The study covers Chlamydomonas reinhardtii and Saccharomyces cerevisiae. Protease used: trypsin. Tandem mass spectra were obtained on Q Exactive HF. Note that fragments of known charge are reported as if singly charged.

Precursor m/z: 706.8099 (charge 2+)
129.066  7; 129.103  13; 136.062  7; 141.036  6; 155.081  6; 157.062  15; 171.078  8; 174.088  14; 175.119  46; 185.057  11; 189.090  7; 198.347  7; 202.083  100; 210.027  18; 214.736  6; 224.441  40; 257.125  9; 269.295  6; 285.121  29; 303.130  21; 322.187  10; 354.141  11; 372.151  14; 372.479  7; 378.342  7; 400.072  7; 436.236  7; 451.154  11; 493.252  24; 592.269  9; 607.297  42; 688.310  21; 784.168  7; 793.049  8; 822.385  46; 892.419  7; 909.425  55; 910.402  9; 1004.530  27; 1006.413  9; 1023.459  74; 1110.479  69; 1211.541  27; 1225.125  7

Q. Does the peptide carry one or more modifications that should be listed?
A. Modifications to report: none.

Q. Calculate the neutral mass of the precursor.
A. Computed: 1411.605 Da. Method: (m/z − 1.00728) × 2.

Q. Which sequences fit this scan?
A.
#1 SNTSNSNTNGNFR | 0.99

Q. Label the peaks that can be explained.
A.
m/z 174.088: a2
m/z 175.119: y1
m/z 185.057: b2-NH3
m/z 202.083: b2
m/z 285.121: b3-H2O
m/z 303.130: b3
m/z 322.187: y2
m/z 372.151: b4-H2O
m/z 436.236: y3
m/z 493.252: y4
m/z 607.297: y5
m/z 822.385: y7
m/z 909.425: y8
m/z 1023.459: y9
m/z 1211.541: y11

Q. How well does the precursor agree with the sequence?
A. Taking 706.8111 as the calculated m/z, the error equals -1.7 ppm.

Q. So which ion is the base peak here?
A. The peak at m/z 202.083 belongs to b2, i.e. the first 2 residues (SN), charge 1+.

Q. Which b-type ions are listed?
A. b2 and b3.

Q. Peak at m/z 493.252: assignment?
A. At m/z 493.252: y4, corresponding to the last 4 residues (GNFR), charge 1+.